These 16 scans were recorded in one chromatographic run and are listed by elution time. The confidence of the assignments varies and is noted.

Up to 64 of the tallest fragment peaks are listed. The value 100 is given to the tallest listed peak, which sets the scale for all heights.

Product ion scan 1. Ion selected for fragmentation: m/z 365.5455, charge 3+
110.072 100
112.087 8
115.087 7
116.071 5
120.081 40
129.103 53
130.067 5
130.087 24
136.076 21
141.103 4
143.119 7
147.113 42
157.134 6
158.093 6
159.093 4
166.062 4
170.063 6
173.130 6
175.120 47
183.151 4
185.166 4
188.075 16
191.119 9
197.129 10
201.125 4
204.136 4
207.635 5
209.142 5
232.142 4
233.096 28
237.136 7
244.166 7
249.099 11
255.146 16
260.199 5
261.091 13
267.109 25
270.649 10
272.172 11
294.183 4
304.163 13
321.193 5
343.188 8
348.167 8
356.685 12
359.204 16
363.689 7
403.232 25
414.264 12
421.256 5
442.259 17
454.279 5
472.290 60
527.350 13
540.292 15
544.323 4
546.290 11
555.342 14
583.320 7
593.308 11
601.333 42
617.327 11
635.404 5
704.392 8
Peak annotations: 110.072 imm(H), 112.087 imm(R-NH3), 158.093 y1-NH3, 159.093 imm(W), 175.120 y1, 270.649 y4²⁺, 304.163 y2, 343.188 b2, 403.232 y3, 414.264 a3, 442.259 b3, 527.350 a4, 540.292 y4, 555.342 b4
Proposed peptide: RWVIHVER
P(correct): 0.99
Precursor error: +0.2 ppm | Explained intensity: 31% | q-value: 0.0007 | Precursor neutral mass: 1093.615 Da

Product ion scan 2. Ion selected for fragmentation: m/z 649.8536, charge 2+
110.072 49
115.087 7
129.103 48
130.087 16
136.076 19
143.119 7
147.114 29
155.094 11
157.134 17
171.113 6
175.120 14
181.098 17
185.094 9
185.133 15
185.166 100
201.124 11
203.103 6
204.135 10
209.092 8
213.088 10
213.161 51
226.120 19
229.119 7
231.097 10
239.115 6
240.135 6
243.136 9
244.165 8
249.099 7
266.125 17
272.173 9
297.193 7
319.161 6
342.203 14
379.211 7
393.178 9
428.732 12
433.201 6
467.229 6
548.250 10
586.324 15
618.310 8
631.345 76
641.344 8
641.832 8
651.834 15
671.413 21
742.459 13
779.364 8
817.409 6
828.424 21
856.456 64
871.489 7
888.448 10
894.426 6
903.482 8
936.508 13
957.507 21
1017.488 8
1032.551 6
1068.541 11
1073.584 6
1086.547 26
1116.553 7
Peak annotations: 129.103 y1-H2O, 130.087 y1-NH3, 147.114 y1, 185.166 a2, 203.103 int. ET-CO, 213.088 int. ET-H2O, 213.161 b2, 226.120 int. PQ, 231.097 int. ET, 243.136 int. IE, 342.203 b3, 428.732 y8²⁺, 631.345 y6, 641.344 precursor-NH3²⁺, 856.456 y8, 957.507 y9, 1068.541 y10-H2O, 1086.547 y10
Proposed peptide: VIETPQPNSSVK
P(correct): 0.90
Precursor error: +3.7 ppm | Explained intensity: 52% | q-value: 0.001 | Precursor neutral mass: 1297.693 Da

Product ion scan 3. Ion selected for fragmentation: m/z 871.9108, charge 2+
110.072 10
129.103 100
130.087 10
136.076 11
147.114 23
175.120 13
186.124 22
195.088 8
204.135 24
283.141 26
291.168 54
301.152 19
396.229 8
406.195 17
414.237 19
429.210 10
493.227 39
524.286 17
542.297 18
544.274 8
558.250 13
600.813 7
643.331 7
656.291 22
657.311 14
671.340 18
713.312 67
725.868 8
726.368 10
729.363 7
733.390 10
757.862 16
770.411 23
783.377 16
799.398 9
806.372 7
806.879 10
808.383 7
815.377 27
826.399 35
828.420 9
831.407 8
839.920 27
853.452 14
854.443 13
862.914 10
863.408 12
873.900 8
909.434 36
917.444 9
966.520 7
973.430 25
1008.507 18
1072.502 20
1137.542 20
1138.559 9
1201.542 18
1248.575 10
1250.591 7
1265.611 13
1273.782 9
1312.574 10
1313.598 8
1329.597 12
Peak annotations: 129.103 y1-H2O, 130.087 y1-NH3, 136.076 imm(Y), 147.114 y1, 186.124 y2-H2O, 204.135 y2, 291.168 y3, 301.152 int. DGK, 396.229 b4-H2O, 406.195 y4, 414.237 b4, 429.210 int. DGKQ, 493.227 y5, 524.286 b5-H2O, 542.297 b5, 544.274 b10²⁺, 656.291 y6, 671.340 b6, 713.312 y7, 725.868 y14-CH4SO²⁺, 726.368 y14-CH4SO²⁺ isotope, 757.862 y14²⁺, 770.411 b7, 783.377 y15-CH4SO²⁺, 806.372 y15-H2O²⁺, 806.879 y15-H2O²⁺ isotope, 808.383 y8-H2O, 815.377 y15²⁺, 826.399 y8, 839.920 precursor-CH4SO²⁺, 862.914 precursor-H2O²⁺, 863.408 precursor-NH3²⁺, 909.434 y9-CH4SO, 917.444 b8, 973.430 y9, 1008.507 y10-CH4SO, 1072.502 y10, 1137.542 y11-CH4SO, 1201.542 y11, 1265.611 y12-CH4SO, 1312.574 y12-NH3, 1329.597 y12
Proposed peptide: IDGKQEVM(+15.99)IGYSDSGK
P(correct): 0.90
Precursor error: -7.0 ppm | Explained intensity: 80% | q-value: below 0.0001 | Precursor neutral mass: 1741.807 Da

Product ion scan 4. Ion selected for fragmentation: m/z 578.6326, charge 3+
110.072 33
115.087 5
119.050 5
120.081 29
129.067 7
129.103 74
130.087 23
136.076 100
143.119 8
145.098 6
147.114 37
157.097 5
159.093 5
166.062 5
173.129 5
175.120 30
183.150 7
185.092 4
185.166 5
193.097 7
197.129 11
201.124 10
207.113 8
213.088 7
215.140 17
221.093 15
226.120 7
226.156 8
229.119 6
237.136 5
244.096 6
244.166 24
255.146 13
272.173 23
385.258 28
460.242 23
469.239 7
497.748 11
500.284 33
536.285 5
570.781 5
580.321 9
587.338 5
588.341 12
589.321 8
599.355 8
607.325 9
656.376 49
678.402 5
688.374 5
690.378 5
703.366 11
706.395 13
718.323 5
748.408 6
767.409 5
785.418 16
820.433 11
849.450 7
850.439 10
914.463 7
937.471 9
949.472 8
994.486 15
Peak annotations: 110.072 imm(H), 175.120 y1, 255.146 y2-NH3, 272.173 y2, 385.258 y3, 500.284 y4, 599.355 y5, 656.376 y6, 688.374 b7-H2O, 706.395 b7, 767.409 y7-H2O, 785.418 y7, 820.433 b8, 914.463 y8, 949.472 b9
Proposed peptide: APTHSVLNEEGVDLPR
P(correct): 0.98
Precursor error: +0.9 ppm | Explained intensity: 31% | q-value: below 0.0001 | Precursor neutral mass: 1732.876 Da

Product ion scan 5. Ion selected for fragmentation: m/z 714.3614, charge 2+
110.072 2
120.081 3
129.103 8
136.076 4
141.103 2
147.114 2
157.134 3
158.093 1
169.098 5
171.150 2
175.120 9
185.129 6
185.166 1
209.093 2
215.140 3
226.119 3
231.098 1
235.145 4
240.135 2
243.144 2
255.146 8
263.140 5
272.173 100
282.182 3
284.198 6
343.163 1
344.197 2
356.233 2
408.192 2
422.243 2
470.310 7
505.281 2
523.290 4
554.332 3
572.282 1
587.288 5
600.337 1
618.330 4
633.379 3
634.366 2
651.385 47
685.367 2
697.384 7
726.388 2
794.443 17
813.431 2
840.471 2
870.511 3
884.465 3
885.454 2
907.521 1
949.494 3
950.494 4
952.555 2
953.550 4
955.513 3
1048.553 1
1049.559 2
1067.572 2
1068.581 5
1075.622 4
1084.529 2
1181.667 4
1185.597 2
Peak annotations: 136.076 imm(Y), 158.093 y1-NH3, 175.120 y1, 215.140 a2, 572.282 y4, 685.367 y5, 813.431 y6, 884.465 y7, 955.513 y8, 1084.529 y9, 1185.597 y10
Proposed peptide: ELTEAAQLAYYR
P(correct): 0.90
Precursor error: -0.7 ppm | Explained intensity: 9% | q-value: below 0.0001 | Precursor neutral mass: 1426.708 Da

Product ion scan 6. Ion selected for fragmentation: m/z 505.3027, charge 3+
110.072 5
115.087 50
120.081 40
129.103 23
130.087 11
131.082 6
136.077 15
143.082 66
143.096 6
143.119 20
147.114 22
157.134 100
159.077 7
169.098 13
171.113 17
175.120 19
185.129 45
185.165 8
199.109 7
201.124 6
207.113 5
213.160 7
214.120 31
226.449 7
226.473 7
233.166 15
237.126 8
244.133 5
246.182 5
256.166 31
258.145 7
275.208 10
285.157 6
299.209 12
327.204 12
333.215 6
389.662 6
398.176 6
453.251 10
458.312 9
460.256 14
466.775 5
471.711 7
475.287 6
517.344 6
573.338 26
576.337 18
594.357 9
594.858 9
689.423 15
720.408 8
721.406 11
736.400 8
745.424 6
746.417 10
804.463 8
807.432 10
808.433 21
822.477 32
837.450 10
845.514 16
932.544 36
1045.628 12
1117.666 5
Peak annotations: 115.087 a2, 129.103 y1-H2O, 130.087 y1-NH3, 143.082 b2, 147.114 y1, 214.120 b3, 256.166 int. AAI, 258.145 int. LSG, 275.208 y2, 299.209 a4, 327.204 b4, 466.775 y9²⁺, 475.287 y4, 576.337 y5, 594.357 y12²⁺, 594.858 y12²⁺ isotope, 689.423 y6, 845.514 y8, 932.544 y9, 1045.628 y10
Proposed peptide: AAAIAALSGVLTAEKK
P(correct): 0.99
Precursor error: -0.8 ppm | Explained intensity: 40% | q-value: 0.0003 | Precursor neutral mass: 1512.886 Da

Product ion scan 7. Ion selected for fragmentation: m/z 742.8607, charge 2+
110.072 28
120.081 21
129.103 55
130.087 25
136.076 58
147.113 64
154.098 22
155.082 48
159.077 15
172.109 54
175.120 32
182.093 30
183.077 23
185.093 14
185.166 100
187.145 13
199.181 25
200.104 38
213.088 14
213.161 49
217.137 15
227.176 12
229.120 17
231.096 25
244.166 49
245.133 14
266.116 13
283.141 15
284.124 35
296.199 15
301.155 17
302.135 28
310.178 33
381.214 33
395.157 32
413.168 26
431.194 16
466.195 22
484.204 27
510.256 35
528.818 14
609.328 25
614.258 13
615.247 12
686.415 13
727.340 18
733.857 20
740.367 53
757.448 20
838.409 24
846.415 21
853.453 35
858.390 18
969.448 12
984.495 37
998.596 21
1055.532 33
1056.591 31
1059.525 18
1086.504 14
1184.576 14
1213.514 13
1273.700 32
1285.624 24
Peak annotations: 129.103 y1-H2O, 130.087 y1-NH3, 136.076 imm(Y), 147.113 y1, 172.109 a2, 182.093 b2-H2O, 183.077 b2-NH3, 200.104 b2, 217.137 int. MI-CO, 229.120 int. VE, 245.133 int. MI, 283.141 b3-H2O, 284.124 b3-NH3, 301.155 b3, 302.135 int. ATE, 310.178 y2, 381.214 y3, 413.168 b4-NH3, 484.204 b5-NH3, 510.256 y4, 609.328 y5, 614.258 b6-H2O, 615.247 b6-NH3, 733.857 precursor-H2O²⁺, 740.367 y6, 853.453 y7, 858.390 b8-H2O, 984.495 y8, 1055.532 y9, 1086.504 b10-H2O, 1184.576 y10, 1285.624 y11
Proposed peptide: QATEAMIMVEAYK
P(correct): 0.99
Precursor error: +1.2 ppm | Explained intensity: 54% | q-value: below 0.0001 | Precursor neutral mass: 1483.707 Da

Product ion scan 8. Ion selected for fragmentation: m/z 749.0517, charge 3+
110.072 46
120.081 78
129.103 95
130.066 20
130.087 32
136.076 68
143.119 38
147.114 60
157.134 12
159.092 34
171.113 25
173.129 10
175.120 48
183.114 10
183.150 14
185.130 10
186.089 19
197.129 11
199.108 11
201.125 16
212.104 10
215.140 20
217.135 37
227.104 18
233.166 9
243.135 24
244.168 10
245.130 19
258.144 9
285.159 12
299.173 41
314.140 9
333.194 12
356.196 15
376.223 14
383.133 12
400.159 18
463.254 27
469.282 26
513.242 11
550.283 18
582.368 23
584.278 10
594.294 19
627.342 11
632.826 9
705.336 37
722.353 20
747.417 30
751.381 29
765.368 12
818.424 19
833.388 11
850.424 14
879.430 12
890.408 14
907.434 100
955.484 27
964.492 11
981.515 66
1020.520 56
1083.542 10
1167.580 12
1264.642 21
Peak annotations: 120.081 imm(F), 129.103 y1-H2O, 130.087 y1-NH3, 143.119 a2, 147.114 y1, 157.134 int. AI-CO, 171.113 b2, 185.130 int. AI, 186.089 int. GQ, 212.104 int. NP, 217.135 int. PF-CO, 245.130 int. PF, 258.144 y2-NH3, 285.159 int. GQV, 299.173 b3, 356.196 int. GQVA, 376.223 y3, 463.254 y4, 469.282 b5, 582.368 b6, 594.294 y5, 632.826 y11²⁺, 722.353 y6, 833.388 y7-NH3, 890.408 y8-NH3, 907.434 y8, 964.492 b12-NH3, 981.515 b12, 1020.520 y9, 1167.580 y10, 1264.642 y11
Proposed peptide: IGQVAIGGGGGNPFLGQQMSTQK
P(correct): 0.99
Precursor error: +0.5 ppm | Explained intensity: 59% | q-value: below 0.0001 | Precursor neutral mass: 2244.133 Da

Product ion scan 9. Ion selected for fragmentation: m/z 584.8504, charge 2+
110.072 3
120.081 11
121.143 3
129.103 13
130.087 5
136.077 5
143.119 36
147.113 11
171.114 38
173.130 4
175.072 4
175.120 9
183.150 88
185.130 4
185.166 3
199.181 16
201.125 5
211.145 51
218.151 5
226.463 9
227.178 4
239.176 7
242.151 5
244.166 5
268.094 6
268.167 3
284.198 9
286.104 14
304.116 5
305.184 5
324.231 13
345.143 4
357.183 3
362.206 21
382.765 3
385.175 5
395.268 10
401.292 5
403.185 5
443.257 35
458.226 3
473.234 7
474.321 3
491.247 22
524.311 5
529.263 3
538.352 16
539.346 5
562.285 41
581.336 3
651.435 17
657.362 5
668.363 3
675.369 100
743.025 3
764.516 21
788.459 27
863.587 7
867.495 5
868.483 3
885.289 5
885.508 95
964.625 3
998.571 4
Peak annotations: 129.103 y1-H2O, 130.087 y1-NH3, 143.119 a2, 147.113 y1, 171.114 b2, 183.150 int. IP-CO, 185.130 int. LA, 199.181 int. LI-CO, 201.125 y2-NH3, 211.145 int. IP, 218.151 y2, 227.178 int. LI, 284.198 b3, 305.184 y3, 324.231 int. LIP, 345.143 int. AEGS, 362.206 y4, 395.268 int. PLLA, 443.257 y9²⁺, 473.234 y5-H2O, 491.247 y5, 524.311 int. PLLAE, 562.285 y6, 657.362 y7-H2O, 675.369 y7, 788.459 y8, 867.495 y9-H2O, 868.483 y9-NH3, 885.508 y9
Proposed peptide: GLIPLLAEGSAK
P(correct): 0.50
Lower-ranked matches: GLIPILAEGSAK 0.50
Leucine and isoleucine cannot be told apart here.
Precursor neutral mass: 1167.686 Da

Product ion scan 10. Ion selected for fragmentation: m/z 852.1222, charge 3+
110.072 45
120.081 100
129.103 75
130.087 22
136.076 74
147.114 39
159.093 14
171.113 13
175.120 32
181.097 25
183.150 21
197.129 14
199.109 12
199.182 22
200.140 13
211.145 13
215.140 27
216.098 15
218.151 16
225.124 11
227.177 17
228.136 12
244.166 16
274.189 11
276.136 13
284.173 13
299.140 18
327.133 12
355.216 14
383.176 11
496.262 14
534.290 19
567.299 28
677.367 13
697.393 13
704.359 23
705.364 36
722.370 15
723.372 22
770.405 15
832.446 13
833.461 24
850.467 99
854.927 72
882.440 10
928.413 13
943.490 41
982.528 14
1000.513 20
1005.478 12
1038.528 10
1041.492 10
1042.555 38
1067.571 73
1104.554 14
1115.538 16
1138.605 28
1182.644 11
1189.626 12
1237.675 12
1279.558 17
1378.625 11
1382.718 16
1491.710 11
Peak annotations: 110.072 imm(H), 120.081 imm(F), 175.120 y1, 274.189 y2, 534.290 y9²⁺, 770.405 y6, 943.490 b9, 1042.555 b10, 1067.571 y9, 1138.605 y10, 1189.626 b11, 1237.675 y11
Proposed peptide: KGNLNVSTEVFQVAPSLHMVEVR
P(correct): 0.90
Precursor error: +2.9 ppm | Explained intensity: 28% | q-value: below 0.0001 | Precursor neutral mass: 2553.345 Da

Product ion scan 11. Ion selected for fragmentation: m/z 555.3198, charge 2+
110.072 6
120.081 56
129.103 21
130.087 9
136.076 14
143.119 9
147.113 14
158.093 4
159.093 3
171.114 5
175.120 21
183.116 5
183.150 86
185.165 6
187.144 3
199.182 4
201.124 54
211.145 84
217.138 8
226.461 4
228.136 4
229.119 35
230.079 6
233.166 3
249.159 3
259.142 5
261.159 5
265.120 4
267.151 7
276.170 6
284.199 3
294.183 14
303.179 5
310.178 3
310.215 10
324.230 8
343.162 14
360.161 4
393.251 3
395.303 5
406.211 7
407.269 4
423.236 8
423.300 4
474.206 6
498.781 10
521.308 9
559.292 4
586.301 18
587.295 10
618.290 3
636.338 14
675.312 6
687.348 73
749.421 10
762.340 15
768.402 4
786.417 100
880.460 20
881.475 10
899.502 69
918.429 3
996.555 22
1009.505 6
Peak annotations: 120.081 imm(F), 136.076 imm(Y), 158.093 y1-NH3, 175.120 y1, 183.150 a2, 201.124 int. VT, 211.145 b2, 259.142 y2-NH3, 265.120 int. TY, 276.170 y2, 310.215 int. PLV, 324.230 b3, 395.303 a4, 406.211 y3-NH3, 423.236 y3, 423.300 b4, 498.781 y8²⁺, 586.301 y4, 687.348 y5, 768.402 y6-H2O, 786.417 y6, 899.502 y7, 996.555 y8
Proposed peptide: LPLVTYFTR
P(correct): 0.99
Precursor error: -2.7 ppm | Explained intensity: 67% | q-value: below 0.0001 | Precursor neutral mass: 1108.625 Da

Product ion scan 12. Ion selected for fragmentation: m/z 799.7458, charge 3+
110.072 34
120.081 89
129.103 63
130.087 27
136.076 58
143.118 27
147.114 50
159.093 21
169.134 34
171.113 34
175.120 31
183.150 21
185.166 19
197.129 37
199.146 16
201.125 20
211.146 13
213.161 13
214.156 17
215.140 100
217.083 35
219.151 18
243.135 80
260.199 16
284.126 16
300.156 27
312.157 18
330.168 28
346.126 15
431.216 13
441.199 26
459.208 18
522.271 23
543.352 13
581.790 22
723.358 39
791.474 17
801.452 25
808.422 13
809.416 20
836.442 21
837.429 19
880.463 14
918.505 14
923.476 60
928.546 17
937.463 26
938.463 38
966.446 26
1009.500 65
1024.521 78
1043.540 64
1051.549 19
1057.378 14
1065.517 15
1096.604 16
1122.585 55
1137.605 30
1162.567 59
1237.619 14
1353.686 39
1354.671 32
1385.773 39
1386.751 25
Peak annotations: 110.072 imm(H), 120.081 imm(F), 129.103 y1-H2O, 130.087 y1-NH3, 147.114 y1, 185.166 a2, 213.161 b2, 300.156 int. DAL, 441.199 int. PVED, 581.790 y10²⁺, 880.463 b9, 966.446 y8, 1009.500 b10, 1065.517 y9, 1122.585 b11, 1162.567 y10
Proposed peptide: VLTVHGSADEIIPVEDALEFDK
P(correct): 0.90
Precursor error: +1.9 ppm | Explained intensity: 30% | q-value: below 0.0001 | Precursor neutral mass: 2396.216 Da

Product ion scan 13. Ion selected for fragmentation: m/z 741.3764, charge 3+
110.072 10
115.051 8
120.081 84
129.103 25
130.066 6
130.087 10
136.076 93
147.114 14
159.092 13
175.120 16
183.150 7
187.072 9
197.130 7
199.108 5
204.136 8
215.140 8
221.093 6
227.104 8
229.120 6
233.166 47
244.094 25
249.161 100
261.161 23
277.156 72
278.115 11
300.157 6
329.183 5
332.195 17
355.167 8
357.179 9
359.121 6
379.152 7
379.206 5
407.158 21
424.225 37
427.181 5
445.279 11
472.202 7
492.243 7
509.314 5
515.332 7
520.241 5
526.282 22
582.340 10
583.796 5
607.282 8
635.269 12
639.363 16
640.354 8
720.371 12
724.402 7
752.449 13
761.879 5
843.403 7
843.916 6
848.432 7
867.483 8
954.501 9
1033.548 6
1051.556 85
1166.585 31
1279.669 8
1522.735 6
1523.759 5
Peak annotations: 110.072 imm(H), 115.051 int. GG, 120.081 imm(F), 129.103 y1-H2O, 130.087 y1-NH3, 136.076 imm(Y), 147.114 y1, 187.072 int. GE, 204.136 y2, 221.093 int. YG, 229.120 int. ID, 233.166 int. IF-CO, 244.094 int. GGE, 249.161 a2, 261.161 int. IF, 277.156 b2, 278.115 int. YGG, 300.157 int. GEI, 332.195 y4, 357.179 int. GGEI, 407.158 int. YGGE, 424.225 b3, 445.279 y5, 526.282 y11²⁺, 582.340 y6, 583.796 y12²⁺, 607.282 int. PSDLGH, 639.363 y7, 752.449 y8, 761.879 y16²⁺, 843.403 y17²⁺, 867.483 y9, 954.501 y10, 1033.548 y11-H2O, 1051.556 y11, 1166.585 y12, 1279.669 y13, 1522.735 y16
Proposed peptide: YIFIYGGEIDPSDLGHLGAGK
P(correct): 0.99
Precursor error: +0.8 ppm | Explained intensity: 82% | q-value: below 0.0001 | Precursor neutral mass: 2221.107 Da

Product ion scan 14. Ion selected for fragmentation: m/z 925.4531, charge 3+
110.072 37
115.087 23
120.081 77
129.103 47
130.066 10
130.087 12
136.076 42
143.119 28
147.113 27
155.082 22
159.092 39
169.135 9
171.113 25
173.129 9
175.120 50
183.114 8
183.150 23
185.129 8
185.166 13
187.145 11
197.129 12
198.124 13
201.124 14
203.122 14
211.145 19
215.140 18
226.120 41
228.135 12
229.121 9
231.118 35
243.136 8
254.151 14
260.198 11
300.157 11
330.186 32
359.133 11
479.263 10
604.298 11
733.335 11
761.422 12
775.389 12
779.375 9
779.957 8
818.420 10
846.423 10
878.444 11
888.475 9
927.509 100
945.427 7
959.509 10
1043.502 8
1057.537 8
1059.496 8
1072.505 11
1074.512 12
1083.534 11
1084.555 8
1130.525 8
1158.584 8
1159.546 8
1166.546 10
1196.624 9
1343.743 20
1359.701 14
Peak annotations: 120.081 imm(F), 129.103 y1-H2O, 130.087 y1-NH3, 147.113 y1, 203.122 a2, 231.118 b2, 260.198 y2, 300.157 int. LEG, 330.186 b3, 604.298 y6, 733.335 y7, 846.423 y8, 959.509 y9, 1166.546 y22²⁺
Proposed peptide: MVVIPPGMDFSNVNAQDLLEGDGDLK
P(correct): 0.90
Precursor error: +2.6 ppm | Explained intensity: 27% | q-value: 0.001 | Precursor neutral mass: 2773.337 Da

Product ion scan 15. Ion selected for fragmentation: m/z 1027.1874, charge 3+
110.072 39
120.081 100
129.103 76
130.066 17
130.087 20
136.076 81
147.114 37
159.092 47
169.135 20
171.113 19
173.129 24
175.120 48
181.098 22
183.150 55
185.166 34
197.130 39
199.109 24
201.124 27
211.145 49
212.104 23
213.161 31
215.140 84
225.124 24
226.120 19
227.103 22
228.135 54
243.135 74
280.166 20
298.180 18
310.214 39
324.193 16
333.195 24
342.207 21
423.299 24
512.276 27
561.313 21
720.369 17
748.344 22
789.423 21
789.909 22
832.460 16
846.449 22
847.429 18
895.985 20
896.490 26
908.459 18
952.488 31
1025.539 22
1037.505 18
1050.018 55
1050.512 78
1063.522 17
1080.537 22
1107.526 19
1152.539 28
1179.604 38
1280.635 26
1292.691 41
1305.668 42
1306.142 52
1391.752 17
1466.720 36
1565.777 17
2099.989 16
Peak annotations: 120.081 imm(F), 159.092 imm(W), 175.120 y1, 215.140 a2, 225.124 b2-H2O, 243.135 b2, 280.166 int. PTV-H2O, 298.180 int. PTV, 324.193 b3-H2O, 342.207 b3, 512.276 int. PTVVD, 561.313 y4, 908.459 y7, 1037.505 y8, 1050.018 y17²⁺, 1050.512 y17²⁺ isotope, 1107.526 y18²⁺, 1152.539 y9, 1280.635 y10, 1305.668 y22²⁺, 1466.720 y11, 1565.777 y12
Proposed peptide: EIVQPTVVDPASFMVWKDEAFEIWSR
P(correct): 0.90
Precursor error: +7.9 ppm | Explained intensity: 40% | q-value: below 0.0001 | Precursor neutral mass: 3078.540 Da

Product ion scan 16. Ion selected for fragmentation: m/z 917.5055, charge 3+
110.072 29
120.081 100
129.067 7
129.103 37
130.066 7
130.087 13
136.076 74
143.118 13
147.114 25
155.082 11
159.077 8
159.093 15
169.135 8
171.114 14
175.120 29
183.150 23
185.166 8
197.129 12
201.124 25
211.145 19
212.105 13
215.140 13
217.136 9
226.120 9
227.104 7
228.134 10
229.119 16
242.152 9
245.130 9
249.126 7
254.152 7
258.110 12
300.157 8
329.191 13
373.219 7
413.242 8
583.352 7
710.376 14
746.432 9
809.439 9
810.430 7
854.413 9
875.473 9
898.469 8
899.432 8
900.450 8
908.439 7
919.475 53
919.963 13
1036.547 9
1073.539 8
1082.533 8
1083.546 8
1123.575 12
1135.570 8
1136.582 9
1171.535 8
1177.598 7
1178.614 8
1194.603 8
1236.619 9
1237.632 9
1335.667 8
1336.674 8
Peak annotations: 136.076 imm(Y), 175.120 y1, 197.129 a2, 373.219 y3, 583.352 y5, 746.432 y6, 875.473 y7, 1335.667 y11, 1336.674 y11 isotope
Proposed peptide: (-17.03)-QLNRPVIVASQLLESMIEYPIPTR
P(correct): 0.90
Precursor error: +4.0 ppm | Explained intensity: 18% | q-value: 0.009 | Precursor neutral mass: 2749.495 Da

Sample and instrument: Digestion of the proteins employed trypsin. Method used for fragmentation: HCD.